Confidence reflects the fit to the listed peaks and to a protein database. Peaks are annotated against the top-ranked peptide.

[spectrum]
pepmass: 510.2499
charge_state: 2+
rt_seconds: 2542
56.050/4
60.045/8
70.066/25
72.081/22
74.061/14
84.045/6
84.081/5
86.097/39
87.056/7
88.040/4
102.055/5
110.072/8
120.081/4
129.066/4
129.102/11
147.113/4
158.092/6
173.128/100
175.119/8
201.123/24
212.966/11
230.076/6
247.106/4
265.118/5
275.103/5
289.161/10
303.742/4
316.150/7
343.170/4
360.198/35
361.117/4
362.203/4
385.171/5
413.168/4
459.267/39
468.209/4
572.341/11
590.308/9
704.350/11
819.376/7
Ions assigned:
- a2, 173.128
- L/I immonium, 86.097
- y5, 459.267
- y4, 360.198
- b2, 201.123
- V immonium, 72.081
- y7, 704.350
- y3, 289.161
- y6, 590.308
- y1, 175.119
- a1, 60.045
- y8, 819.376
- N immonium, 87.056
- b3, 316.150
- int(DN), 230.076
- y1-NH3, 158.092
- int(DNM), 361.117
- int(AG), 129.066
- D immonium, 88.040
- b4-NH3, 413.168
- y4-NH3, 343.170
Peptide call: SLDNMVAGGR
Match probability: 0.99
PTMs: none; Monoisotopic mass: 1018.4866 Da; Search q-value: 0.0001; Residues whose order the peaks leave open: S1-L2

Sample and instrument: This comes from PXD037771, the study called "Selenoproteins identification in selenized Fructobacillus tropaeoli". Organism of origin: Fructobacillus tropaeoli. Conditions of this sample: strain: CRL 2034; material: cell-free extract; medium: MRSf; time: 24 h growth; extract: size-exclusion chromatography selenium peak fraction, trypsin digest. Digestion was done with trypsin. Data were collected with HCD fragmentation on Q Exactive HF.